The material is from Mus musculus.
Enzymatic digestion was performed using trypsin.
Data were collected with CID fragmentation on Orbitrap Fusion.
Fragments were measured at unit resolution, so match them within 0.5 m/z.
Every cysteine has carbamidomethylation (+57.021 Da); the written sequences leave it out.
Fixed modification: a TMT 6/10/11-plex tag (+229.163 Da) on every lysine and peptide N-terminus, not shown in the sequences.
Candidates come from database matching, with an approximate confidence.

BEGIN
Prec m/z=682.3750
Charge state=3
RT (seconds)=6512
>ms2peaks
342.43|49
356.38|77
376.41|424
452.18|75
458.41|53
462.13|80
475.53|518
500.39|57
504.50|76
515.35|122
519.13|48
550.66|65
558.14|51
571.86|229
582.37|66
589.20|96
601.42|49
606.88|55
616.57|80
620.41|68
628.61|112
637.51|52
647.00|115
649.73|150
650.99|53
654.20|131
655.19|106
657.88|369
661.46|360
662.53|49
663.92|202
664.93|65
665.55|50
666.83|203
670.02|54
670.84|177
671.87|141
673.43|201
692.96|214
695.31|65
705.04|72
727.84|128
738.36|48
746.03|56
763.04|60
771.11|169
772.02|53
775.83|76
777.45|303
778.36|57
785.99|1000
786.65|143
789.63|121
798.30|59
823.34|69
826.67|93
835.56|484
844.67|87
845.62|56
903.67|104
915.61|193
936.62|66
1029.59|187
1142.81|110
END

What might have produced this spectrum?
QEEDLANINQWVK
Est. probability: 99%

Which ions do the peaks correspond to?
[(376.41, "y1"), (475.53, "y2"), (661.46, "y3"), (789.63, "y4"), (903.67, "y5"), (601.42, "y8++"), (657.88, "y9++"), (616.57, "b3"), (915.61, "b6"), (1029.59, "b7"), (515.35, "b7++"), (1142.81, "b8"), (571.86, "b8++"), (692.96, "b10++"), (785.99, "b11++"), (835.56, "b12++"), (771.11, "y11-H2O++"), (826.67, "b12-H2O++ or b5-H2O"), (844.67, "y12++ or b5"), (662.53, "y3 isotope")]

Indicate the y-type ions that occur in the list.
y1, y2, y3, y4, y5, y8 and y9.

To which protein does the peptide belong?
Alpha-2-antiplasmin (Serpinf2, Q61247), residues 197 to 209.